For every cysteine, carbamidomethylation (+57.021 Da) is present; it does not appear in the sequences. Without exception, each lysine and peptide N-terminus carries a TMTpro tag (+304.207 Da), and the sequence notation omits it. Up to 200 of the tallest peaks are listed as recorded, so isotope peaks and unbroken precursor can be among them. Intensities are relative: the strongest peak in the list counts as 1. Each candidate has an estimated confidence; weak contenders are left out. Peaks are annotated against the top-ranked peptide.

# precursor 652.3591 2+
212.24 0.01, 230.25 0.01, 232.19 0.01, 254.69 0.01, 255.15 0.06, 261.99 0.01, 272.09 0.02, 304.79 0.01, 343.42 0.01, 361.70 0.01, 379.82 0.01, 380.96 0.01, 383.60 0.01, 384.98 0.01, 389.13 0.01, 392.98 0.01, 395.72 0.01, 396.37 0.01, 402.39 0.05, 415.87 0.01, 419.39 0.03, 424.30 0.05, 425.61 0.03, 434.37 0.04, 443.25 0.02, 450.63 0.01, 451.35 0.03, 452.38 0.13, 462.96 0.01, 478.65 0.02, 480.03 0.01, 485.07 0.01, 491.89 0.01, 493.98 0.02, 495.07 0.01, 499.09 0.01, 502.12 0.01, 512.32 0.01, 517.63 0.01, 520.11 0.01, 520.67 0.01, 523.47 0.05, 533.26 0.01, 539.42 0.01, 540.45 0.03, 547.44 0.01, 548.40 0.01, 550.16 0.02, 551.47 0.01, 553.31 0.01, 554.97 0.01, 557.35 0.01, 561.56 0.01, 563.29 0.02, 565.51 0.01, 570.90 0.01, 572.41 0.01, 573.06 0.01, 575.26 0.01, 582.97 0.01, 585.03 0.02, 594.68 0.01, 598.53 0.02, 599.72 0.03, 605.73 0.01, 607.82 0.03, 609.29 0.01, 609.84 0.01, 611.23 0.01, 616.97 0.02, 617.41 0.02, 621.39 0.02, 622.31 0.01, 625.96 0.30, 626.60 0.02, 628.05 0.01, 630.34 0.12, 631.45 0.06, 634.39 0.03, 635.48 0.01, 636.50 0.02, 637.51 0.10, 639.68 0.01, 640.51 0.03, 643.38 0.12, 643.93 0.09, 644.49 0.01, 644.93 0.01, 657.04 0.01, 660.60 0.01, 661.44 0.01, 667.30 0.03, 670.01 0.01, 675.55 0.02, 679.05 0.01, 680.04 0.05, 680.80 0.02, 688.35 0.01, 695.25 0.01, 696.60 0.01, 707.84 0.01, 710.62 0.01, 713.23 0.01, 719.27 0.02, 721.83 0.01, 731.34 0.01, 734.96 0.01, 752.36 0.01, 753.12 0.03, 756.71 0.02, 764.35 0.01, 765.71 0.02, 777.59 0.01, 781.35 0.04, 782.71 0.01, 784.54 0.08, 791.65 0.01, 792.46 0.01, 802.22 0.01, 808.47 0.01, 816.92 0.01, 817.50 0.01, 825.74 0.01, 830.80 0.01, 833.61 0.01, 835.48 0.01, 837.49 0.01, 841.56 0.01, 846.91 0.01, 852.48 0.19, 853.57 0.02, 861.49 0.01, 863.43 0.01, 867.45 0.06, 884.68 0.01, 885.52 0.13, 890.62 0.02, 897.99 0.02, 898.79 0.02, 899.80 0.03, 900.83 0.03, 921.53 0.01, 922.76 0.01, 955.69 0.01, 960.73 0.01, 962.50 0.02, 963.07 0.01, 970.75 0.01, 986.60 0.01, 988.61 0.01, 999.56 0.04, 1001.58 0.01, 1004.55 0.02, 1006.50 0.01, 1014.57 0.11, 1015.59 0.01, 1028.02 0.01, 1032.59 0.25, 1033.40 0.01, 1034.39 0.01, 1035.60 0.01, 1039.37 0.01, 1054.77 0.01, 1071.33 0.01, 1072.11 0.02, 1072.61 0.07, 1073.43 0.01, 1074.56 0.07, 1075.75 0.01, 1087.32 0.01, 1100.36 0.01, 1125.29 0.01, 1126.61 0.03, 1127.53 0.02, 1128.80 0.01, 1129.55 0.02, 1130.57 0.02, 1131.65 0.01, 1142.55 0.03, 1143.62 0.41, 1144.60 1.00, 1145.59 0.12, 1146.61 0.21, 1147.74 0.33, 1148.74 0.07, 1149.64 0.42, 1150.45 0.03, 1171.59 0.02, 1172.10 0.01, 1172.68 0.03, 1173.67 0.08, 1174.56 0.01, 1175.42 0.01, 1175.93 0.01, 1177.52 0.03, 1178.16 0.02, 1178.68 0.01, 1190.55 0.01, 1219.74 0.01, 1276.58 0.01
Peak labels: y2 = 272.09, y3 = 419.39, y7 = 852.48, b1 = 452.38, b2 = 523.47, b3 = 637.51, b4 = 784.54, b5 = 885.52, b6 = 1032.59, y2-NH3 = 255.15, b5-H2O = 867.45, b6-H2O = 1014.57, a1 = 424.30, precursor-H2O^2+ = 643.38, y7 isotope = 853.57, b6 isotope = 1033.40
Ranking:
  FANFTFPR (prob. 99%)
Mods: only the fixed ones
Formula: C57[13C]7H91N13[15N]2O14
Theoretical neutral mass: 1302.7045 Da
Error: -0.7 ppm
Bond coverage: 6 of 7
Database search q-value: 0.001
Source protein: Sorting nexin-27 (Snx27, Q3UHD6)
Species: Mus musculus
Cleavage: one end was not made by the enzyme

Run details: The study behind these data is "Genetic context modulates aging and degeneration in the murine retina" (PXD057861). Sampled organism(s): Mus musculus. Digestion: trypsin. Acquired on Orbitrap Eclipse with CID. Fragments were measured at unit resolution, so match them within 0.5 m/z.